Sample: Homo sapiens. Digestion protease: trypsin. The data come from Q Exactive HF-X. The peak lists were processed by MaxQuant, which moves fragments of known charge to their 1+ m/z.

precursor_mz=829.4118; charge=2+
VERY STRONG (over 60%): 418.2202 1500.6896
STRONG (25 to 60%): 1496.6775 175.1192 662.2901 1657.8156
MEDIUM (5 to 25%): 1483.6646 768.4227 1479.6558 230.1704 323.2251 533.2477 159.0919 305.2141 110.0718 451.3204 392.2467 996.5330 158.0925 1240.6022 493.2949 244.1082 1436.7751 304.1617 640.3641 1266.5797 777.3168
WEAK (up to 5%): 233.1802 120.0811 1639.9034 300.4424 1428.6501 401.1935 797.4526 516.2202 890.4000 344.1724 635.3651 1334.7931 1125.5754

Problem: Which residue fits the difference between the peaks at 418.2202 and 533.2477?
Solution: The gap is 115.0275, which matches aspartate (D), residue mass 115.0269.

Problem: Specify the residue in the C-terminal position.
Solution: R (arginine).

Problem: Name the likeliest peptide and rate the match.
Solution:
1) [TMTpro]-STFQIDEDGWR 99%

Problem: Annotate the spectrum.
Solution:
- y3, 418.2202
- y1, 175.1192
- y5, 662.2901
- p, 1657.8156
- b4, 768.4227
- y4, 533.2477
- imm(W), 159.0919
- tag ion, 305.2141
- b1, 392.2467
- b6, 996.5330
- y1-NH3, 158.0925
- b8, 1240.6022
- b2, 493.2949
- internal GW, 244.1082
- b3, 640.3641
- y10, 1266.5797
- y6, 777.3168
- imm(F), 120.0811
- y3-NH3, 401.1935
- y4-NH3, 516.2202
- y7, 890.4000
- y2-NH3, 344.1724
- b7, 1125.5754

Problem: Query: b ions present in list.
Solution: b1, b2, b3, b4, b6, b7 and b8.